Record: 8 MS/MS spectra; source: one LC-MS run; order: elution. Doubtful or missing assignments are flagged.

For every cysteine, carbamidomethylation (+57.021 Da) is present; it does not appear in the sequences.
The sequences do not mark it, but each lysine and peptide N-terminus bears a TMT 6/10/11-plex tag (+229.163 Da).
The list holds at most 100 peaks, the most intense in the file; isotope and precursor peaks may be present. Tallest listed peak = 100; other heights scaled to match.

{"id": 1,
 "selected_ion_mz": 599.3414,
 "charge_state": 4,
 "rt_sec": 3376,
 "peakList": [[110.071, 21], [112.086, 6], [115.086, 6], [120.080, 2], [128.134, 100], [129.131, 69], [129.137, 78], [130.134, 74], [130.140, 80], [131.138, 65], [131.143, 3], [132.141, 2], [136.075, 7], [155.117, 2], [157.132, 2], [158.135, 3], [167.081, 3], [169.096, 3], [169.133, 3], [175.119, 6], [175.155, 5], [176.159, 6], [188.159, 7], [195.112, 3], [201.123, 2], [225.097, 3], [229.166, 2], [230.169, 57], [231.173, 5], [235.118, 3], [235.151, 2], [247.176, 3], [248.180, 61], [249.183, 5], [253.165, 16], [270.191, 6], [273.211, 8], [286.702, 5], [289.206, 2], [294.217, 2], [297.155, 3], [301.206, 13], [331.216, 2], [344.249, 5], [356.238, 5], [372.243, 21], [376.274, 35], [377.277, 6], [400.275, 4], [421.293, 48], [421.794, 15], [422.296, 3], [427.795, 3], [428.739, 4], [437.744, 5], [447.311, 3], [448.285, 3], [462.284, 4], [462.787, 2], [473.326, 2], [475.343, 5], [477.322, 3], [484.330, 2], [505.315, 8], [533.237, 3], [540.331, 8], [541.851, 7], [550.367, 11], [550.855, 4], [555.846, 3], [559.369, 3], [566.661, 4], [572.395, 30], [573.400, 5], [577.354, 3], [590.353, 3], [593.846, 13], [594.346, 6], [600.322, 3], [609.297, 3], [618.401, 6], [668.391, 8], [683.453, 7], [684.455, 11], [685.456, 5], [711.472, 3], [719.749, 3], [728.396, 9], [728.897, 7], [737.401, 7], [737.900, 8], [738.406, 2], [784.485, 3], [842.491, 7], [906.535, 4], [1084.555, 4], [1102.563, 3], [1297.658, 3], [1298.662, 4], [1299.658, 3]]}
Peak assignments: 112.09 is imm(R-NH3), 128.13 is reporter, 129.13 is reporter, 129.14 is reporter, 130.13 is reporter, 130.14 is reporter, 131.14 is reporter, 131.14 is reporter, 132.14 is reporter isotope, 230.17 is whole tag, 231.17 is whole tag isotope, 273.21 is a1, 286.70 is y3 2+, 297.16 is PAQ internal, 301.21 is b1, 344.25 is a2, 356.24 is y4-NH3 2+, 372.24 is b2, 376.27 is y1, 377.28 is y1 isotope, 421.29 is y5 2+, 421.79 is y5 2+ isotope, 422.30 is y5 2+ 2nd isotope, 462.28 is b7 2+, 462.79 is b7 2+ isotope, 475.34 is y2, 540.33 is b4, 555.85 is y8 2+, 572.40 is y3, 573.40 is y3 isotope, 590.35 is y9-H3PO4 2+, 593.85 is b10-H3PO4 2+, 594.35 is b10-H3PO4 2+ isotope, 668.39 is b5, 711.47 is y4-NH3, 728.40 is b13-H3PO4 2+, 728.90 is b13-H3PO4 2+ isotope, 906.54 is b7-NH3
Interpretation: AAPAQVRPPS(+79.97)PGN(+0.98)IRPVK (confidence 0.90)
Calculated mass: 2393.3350 Da
Bonds covered: 10 of 17
From protein: Ensconsin (MAP7, Q14244)

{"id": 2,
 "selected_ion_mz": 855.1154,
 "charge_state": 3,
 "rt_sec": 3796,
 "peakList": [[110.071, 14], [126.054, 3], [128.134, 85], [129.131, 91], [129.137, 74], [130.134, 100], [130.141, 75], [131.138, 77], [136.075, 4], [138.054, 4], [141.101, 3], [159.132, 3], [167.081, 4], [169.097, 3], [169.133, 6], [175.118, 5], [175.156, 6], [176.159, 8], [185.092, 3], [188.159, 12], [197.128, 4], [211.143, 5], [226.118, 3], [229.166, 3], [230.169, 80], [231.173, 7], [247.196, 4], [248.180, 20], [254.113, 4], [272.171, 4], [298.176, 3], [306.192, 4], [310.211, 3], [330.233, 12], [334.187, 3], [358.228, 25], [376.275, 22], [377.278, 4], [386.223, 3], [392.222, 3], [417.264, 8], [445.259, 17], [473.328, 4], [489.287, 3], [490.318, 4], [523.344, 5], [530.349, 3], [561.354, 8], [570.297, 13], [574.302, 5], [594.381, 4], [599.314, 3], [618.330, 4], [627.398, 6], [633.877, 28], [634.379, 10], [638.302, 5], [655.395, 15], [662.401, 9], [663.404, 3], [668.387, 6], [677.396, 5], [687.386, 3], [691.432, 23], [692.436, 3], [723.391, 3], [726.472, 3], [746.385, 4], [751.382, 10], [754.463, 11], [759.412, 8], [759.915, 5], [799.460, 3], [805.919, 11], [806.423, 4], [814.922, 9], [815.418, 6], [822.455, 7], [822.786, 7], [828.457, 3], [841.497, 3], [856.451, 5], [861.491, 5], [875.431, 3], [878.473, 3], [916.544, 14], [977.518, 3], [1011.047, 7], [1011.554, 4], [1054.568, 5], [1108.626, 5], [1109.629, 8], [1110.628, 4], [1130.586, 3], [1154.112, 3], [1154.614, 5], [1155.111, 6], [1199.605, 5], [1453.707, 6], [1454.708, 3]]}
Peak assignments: 128.13 is reporter, 129.13 is reporter, 129.14 is reporter, 130.13 is reporter, 130.14 is reporter, 131.14 is reporter, 230.17 is whole tag, 231.17 is whole tag isotope, 298.18 is SPL internal, 310.21 is PLV internal, 330.23 is a1, 358.23 is b1, 376.28 is y1, 377.28 is y1 isotope, 417.26 is a2, 445.26 is b2, 523.34 is y2, 594.38 is y3, 627.40 is a4, 633.88 is y9 2+, 634.38 is y9 2+ isotope, 655.40 is b4, 668.39 is y10-H3PO4 2+, 691.43 is y4, 692.44 is y4 isotope, 726.47 is a5, 754.46 is b5, 822.46 is precursor-H3PO4 3+, 822.79 is precursor-H3PO4 3+ isotope, 841.50 is b6, 916.54 is y6, 1011.05 is y17-H3PO4 2+, 1011.55 is y17-H3PO4 2+ isotope, 1054.57 is y18-H3PO4 2+, 1130.59 is b9, 1199.61 is b10-H3PO4
Interpretation: QSPLVSSSDS(+79.97)PPRPQPAFK (confidence 0.95)
Calculated mass: 2562.3249 Da
Bonds covered: 12 of 18
From protein: Reticulon-4 (RTN4, Q9NQC3)

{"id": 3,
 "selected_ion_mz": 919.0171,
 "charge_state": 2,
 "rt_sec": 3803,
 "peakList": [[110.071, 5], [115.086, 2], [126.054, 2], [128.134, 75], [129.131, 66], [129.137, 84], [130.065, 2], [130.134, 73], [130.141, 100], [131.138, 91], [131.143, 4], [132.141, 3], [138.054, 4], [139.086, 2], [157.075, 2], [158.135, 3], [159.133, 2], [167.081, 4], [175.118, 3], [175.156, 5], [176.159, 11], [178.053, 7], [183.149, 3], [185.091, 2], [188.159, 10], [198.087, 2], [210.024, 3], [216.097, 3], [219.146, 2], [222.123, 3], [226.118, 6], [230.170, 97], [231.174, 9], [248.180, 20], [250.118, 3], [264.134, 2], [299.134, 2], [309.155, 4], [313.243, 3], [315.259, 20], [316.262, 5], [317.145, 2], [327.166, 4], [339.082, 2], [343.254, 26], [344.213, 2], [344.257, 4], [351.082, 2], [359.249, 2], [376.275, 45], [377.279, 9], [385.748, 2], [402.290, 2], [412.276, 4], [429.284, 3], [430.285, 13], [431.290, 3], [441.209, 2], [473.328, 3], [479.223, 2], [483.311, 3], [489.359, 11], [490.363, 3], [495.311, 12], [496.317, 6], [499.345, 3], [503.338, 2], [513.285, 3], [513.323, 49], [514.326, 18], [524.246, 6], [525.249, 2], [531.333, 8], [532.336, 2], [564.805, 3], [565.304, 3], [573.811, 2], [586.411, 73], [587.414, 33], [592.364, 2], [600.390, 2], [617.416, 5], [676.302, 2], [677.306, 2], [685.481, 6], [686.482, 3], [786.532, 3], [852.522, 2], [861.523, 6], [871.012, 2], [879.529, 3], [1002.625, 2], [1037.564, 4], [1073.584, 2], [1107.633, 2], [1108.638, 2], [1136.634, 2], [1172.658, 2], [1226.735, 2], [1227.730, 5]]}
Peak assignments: 128.13 is reporter, 129.13 is reporter, 129.14 is reporter, 130.13 is reporter, 130.14 is reporter, 131.14 is reporter, 131.14 is reporter, 132.14 is reporter isotope, 198.09 is TN-H2O internal, 216.10 is TN internal, 226.12 is PQ internal, 230.17 is whole tag, 231.17 is whole tag isotope, 299.13 is TNT-H2O internal, 309.16 is PQT-H2O internal, 315.26 is a1, 316.26 is a1 isotope, 317.15 is TNT internal, 327.17 is PQT internal, 343.25 is b1, 344.26 is b1 isotope, 359.25 is y1-NH3, 376.28 is y1, 377.28 is y1 isotope, 402.29 is a2, 412.28 is b2-H2O, 430.29 is b2, 431.29 is b2 isotope, 441.21 is PQTN internal, 489.36 is y2, 490.36 is y2 isotope, 513.32 is b3-H3PO4, 514.33 is b3-H3PO4 isotope, 586.41 is y3, 587.41 is y3 isotope, 685.48 is y4, 686.48 is y4 isotope, 786.53 is y5, 1226.74 is y9
Interpretation: IST(+79.97)PQTNTVPIK (confidence 0.60) or ISTPQT(+79.97)NTVPIK (confidence 0.40)
From protein: WW domain-containing adapter protein with coiled-coil (WAC, Q9BTA9)

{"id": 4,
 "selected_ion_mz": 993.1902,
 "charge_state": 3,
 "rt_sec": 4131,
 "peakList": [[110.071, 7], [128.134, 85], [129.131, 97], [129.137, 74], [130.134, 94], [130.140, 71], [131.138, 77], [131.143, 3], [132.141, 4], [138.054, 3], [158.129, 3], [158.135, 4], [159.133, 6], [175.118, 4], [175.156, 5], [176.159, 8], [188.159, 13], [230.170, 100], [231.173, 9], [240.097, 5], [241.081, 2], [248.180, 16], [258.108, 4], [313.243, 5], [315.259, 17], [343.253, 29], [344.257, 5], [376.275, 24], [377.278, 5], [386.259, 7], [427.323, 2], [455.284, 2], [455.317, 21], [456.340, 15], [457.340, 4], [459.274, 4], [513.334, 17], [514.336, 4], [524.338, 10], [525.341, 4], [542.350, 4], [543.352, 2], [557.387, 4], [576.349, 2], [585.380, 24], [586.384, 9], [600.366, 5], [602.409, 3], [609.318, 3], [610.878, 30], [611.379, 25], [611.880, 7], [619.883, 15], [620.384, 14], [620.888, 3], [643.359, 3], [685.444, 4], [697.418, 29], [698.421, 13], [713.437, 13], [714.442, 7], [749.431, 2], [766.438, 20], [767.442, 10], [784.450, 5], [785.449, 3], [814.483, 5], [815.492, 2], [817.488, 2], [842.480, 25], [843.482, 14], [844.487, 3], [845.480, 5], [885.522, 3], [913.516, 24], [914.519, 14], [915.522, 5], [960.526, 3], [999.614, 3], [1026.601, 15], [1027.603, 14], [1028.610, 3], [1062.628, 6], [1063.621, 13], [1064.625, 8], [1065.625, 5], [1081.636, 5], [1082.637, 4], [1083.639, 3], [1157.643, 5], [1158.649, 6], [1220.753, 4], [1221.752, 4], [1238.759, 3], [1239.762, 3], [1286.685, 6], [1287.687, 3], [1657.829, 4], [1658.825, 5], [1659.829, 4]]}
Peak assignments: 110.07 is imm(H), 128.13 is reporter, 129.13 is reporter, 129.14 is reporter, 130.13 is reporter, 130.14 is reporter, 131.14 is reporter, 131.14 is reporter, 132.14 is reporter isotope, 230.17 is whole tag, 231.17 is whole tag isotope, 240.10 is EQ-H2O internal, 258.11 is EQ internal, 315.26 is a1, 343.25 is b1, 344.26 is b1 isotope, 376.28 is y1, 377.28 is y1 isotope, 427.32 is PK-CO internal, 455.32 is PK internal, 456.34 is b2, 457.34 is b2 isotope, 513.33 is y2, 514.34 is y2 isotope, 557.39 is a3, 585.38 is b3, 586.38 is b3 isotope, 600.37 is y3, 610.88 is y7-H3PO4 2+, 611.38 is y7-H3PO4 2+ isotope, 611.88 is y7-H3PO4 2+ 2nd isotope, 685.44 is a4, 697.42 is y4, 698.42 is y4 isotope, 713.44 is b4, 714.44 is b4 isotope, 766.44 is y5-H3PO4, 767.44 is y5-H3PO4 isotope, 814.48 is a5, 815.49 is a5 isotope, 842.48 is b5, 843.48 is b5 isotope, 844.49 is b5 2nd isotope, 885.52 is a6, 913.52 is b6, 914.52 is b6 isotope, 915.52 is b6 2nd isotope, 1026.60 is b7, 1027.60 is b7 isotope, 1028.61 is b7 2nd isotope, 1157.64 is b8, 1158.65 is b8 isotope, 1220.75 is y7-H3PO4, 1221.75 is y7-H3PO4 isotope, 1286.69 is b9, 1287.69 is b9 isotope, 1657.83 is b12, 1658.83 is b12 isotope, 1659.83 is b12 2nd isotope
Interpretation: LLEQEALMEQQDPKS(+79.97)PSHK with an M+2 precursor (confidence 0.95)
Calculated mass: 2974.5444 Da
Bonds covered: 14 of 18
From protein: Formin-like protein 2 (FMNL2, Q96PY5)

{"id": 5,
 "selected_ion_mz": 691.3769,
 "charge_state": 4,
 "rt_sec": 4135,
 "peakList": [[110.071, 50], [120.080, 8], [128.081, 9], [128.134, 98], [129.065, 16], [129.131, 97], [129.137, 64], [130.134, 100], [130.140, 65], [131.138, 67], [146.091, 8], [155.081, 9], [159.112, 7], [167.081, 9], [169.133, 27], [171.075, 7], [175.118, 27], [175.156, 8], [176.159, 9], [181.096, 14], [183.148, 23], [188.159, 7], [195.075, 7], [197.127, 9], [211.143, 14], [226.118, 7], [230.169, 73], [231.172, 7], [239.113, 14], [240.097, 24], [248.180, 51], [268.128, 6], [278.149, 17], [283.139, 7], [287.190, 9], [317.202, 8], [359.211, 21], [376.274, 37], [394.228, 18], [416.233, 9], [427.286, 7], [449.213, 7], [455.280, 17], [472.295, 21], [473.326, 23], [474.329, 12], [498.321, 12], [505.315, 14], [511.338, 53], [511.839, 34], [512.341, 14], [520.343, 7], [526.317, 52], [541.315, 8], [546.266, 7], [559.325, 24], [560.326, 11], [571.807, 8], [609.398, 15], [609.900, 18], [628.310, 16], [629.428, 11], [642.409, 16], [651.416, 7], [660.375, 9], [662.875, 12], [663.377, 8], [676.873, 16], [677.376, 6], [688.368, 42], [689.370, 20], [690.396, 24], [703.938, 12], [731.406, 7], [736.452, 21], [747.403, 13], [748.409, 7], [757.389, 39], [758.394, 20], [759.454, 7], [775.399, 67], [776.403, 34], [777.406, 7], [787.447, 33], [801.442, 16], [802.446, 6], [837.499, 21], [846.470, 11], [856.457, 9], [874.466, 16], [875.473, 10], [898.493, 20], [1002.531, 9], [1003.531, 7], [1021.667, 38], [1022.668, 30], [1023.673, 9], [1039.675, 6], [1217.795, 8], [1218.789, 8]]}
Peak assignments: 128.13 is reporter, 129.13 is reporter, 129.14 is reporter, 130.13 is reporter, 130.14 is reporter, 131.14 is reporter, 175.12 is y1, 230.17 is whole tag, 231.17 is whole tag isotope, 359.21 is b1, 472.30 is b2, 511.34 is y7-H3PO4 2+, 511.84 is y7-H3PO4 2+ isotope, 512.34 is y7-H3PO4 2+ 2nd isotope, 520.34 is PVPLI internal, 541.32 is b3-H2O, 559.33 is b3, 560.33 is b3 isotope, 609.40 is y9-H3PO4 2+, 609.90 is y9-H3PO4 2+ isotope, 629.43 is y3, 660.38 is a4, 688.37 is b4, 689.37 is b4 isotope, 747.40 is a5, 748.41 is a5 isotope, 757.39 is b5-H2O, 758.39 is b5-H2O isotope, 775.40 is b5, 776.40 is b5 isotope, 777.41 is b5 2nd isotope, 846.47 is a6, 856.46 is b6-H2O, 874.47 is b6, 875.47 is b6 isotope, 1002.53 is b7, 1003.53 is b7 isotope, 1021.67 is y7-H3PO4, 1022.67 is y7-H3PO4 isotope, 1023.67 is y7-H3PO4 2nd isotope, 1217.80 is y9-H3PO4, 1218.79 is y9-H3PO4 isotope
Interpretation: ELSESVQQQSTPVPLIS(+79.97)PKR with an M+1 precursor (confidence 0.98)
Calculated mass: 2760.4829 Da
Bonds covered: 9 of 19
From protein: MYND-type zinc finger-containing chromatin reader ZMYND8 (ZMYND8, Q9ULU4)

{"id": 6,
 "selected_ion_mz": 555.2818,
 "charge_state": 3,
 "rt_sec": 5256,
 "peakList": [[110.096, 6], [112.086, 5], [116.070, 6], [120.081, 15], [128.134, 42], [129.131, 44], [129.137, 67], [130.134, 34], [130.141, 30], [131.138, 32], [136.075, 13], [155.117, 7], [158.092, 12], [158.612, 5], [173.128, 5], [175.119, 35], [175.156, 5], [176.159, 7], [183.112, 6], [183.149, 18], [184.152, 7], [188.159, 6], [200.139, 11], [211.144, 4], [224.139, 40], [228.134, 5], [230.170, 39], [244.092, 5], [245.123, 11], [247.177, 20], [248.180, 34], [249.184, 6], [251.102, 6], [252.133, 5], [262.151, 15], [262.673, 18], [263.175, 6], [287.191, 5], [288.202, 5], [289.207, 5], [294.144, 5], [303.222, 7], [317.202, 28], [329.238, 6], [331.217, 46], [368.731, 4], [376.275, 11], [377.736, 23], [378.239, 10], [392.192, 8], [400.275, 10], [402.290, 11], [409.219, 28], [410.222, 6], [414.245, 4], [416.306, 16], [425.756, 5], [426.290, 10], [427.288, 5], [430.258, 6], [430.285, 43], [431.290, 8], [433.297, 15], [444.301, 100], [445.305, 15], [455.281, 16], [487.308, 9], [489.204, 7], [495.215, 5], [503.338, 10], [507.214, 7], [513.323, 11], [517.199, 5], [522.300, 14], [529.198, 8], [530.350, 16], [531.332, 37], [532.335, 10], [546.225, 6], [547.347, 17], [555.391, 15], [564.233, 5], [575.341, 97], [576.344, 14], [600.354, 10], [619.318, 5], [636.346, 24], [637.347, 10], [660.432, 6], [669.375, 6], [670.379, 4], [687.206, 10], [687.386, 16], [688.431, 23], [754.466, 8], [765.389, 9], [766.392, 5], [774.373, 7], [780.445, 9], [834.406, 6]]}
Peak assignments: 112.09 is imm(R-NH3), 120.08 is imm(F), 128.13 is reporter, 129.13 is reporter, 129.14 is reporter, 130.13 is reporter, 130.14 is reporter, 131.14 is reporter, 158.09 is y1-NH3, 175.12 is y1, 230.17 is whole tag, 245.12 is y2-NH3, 262.15 is y2, 317.20 is b1, 392.19 is y3-NH3, 402.29 is a2, 409.22 is y3, 410.22 is y3 isotope, 430.29 is b2, 431.29 is b2 isotope, 503.34 is a3, 513.32 is b3-H2O, 522.30 is y4, 531.33 is b3, 532.34 is b3 isotope, 600.35 is b4-H2O, 619.32 is y5-NH3, 636.35 is y5, 637.35 is y5 isotope, 687.39 is b5-H3PO4, 765.39 is y6, 766.39 is y6 isotope
Interpretation: SLTSS(+79.97)LENIFSR with an M+1 precursor (confidence 0.55) or SLTS(+79.97)SLENIFSR with an M+1 precursor (confidence 0.40)
From protein: TBC1 domain family member 4 (TBC1D4, O60343)

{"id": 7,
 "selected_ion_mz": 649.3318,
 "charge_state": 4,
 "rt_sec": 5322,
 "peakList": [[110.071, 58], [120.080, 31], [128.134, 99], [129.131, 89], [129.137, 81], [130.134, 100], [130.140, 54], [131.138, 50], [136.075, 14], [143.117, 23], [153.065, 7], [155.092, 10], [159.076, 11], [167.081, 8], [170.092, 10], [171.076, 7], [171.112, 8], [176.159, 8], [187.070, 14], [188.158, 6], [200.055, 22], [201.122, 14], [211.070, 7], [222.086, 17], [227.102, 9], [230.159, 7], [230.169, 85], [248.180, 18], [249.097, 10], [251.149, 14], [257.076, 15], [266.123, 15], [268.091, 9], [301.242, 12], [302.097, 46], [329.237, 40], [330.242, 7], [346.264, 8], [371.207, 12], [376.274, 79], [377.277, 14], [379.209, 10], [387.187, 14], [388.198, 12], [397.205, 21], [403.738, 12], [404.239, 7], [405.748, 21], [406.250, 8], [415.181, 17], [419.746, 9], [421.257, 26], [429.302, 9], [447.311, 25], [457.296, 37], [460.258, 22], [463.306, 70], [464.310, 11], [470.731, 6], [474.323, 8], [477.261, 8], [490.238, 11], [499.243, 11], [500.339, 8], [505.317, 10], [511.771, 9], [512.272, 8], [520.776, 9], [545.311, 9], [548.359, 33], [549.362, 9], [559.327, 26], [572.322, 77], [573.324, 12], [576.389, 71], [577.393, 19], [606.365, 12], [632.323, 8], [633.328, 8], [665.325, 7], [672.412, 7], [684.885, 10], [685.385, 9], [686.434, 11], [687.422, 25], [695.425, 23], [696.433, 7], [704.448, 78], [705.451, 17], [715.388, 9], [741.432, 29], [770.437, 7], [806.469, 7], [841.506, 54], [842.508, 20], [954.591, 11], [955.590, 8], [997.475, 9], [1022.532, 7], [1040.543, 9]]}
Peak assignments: 110.07 is imm(H), 128.13 is reporter, 129.13 is reporter, 129.14 is reporter, 130.13 is reporter, 130.14 is reporter, 131.14 is reporter, 143.12 is GL-CO internal, 159.08 is TG internal, 171.11 is GL internal, 187.07 is GE internal, 201.12 is LS internal, 230.17 is whole tag, 251.15 is IH internal, 266.12 is HQ internal, 301.24 is a1, 302.10 is GED internal, 329.24 is b1, 330.24 is b1 isotope, 376.27 is y1, 377.28 is y1 isotope, 379.21 is IHQ internal, 387.19 is N(+0.98)TGL internal, 415.18 is LGED internal, 421.26 is y5 2+, 429.30 is a2, 457.30 is b2, 463.31 is y2, 464.31 is y2 isotope, 572.32 is b3, 573.32 is b3 isotope, 576.39 is y3, 577.39 is y3 isotope, 684.89 is y10 2+, 685.39 is y10 2+ isotope, 686.43 is y4-H2O, 687.42 is y4-NH3, 704.45 is y4, 705.45 is y4 isotope, 741.43 is y11 2+, 841.51 is y5, 842.51 is y5 isotope, 954.59 is y6, 955.59 is y6 isotope
Interpretation: VQDTS(+79.97)N(+0.98)TGLGEDIIHQLSK (confidence 0.80) or VQDTS(+79.97)NTGLGEDIIHQLSK with an M+1 precursor (confidence 0.05) or other (confidence 0.15)
From protein: WD repeat-containing protein 75 (WDR75, Q8IWA0)

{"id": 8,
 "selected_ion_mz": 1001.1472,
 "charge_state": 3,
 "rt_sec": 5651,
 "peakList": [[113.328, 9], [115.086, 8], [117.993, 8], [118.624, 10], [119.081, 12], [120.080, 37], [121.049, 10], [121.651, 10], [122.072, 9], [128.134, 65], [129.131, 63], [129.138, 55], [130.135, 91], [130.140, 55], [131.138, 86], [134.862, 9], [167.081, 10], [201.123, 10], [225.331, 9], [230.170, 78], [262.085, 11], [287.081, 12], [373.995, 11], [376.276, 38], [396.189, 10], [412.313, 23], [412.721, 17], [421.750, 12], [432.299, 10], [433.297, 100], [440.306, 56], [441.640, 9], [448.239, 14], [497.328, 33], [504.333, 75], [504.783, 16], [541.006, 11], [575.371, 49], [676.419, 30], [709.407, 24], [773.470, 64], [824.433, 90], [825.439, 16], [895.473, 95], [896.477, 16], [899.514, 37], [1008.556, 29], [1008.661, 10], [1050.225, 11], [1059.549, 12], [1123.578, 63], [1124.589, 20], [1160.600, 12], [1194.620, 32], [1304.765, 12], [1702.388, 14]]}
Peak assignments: 120.08 is imm(F), 128.13 is reporter, 129.13 is reporter, 129.14 is reporter, 130.14 is reporter, 130.14 is reporter, 131.14 is reporter, 201.12 is LS internal, 230.17 is whole tag, 262.09 is TC internal, 376.28 is y1, 412.31 is a2, 421.75 is y7-H3PO4 2+, 433.30 is y2, 440.31 is b2, 497.33 is b3, 504.33 is y3, 575.37 is y4, 676.42 is y5, 709.41 is b5, 773.47 is y6, 824.43 is b6, 825.44 is b6 isotope, 895.47 is b7, 896.48 is b7 isotope, 899.51 is y8-H3PO4, 1008.56 is b8, 1059.55 is y9-H3PO4, 1123.58 is b9, 1124.59 is b9 isotope, 1160.60 is y10-H3PO4, 1194.62 is b10
Interpretation: PIGPDDAIDALSSDFTCGS(+79.97)PTAAGK (confidence 0.99)
Calculated mass: 3000.4193 Da
Bonds covered: 14 of 24
From protein: Calpastatin (CAST, P20810)

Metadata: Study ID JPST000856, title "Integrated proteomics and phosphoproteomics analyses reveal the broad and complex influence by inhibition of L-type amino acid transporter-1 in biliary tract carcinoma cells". The analysed material came from Homo sapiens. Recorded for this sample: strain: KKU-213; material: biliary tract cancer cells; extract: IMAC phosphopeptide enrichment. enzyme=trypsin. Measurements were performed with Q Exactive as the instrument.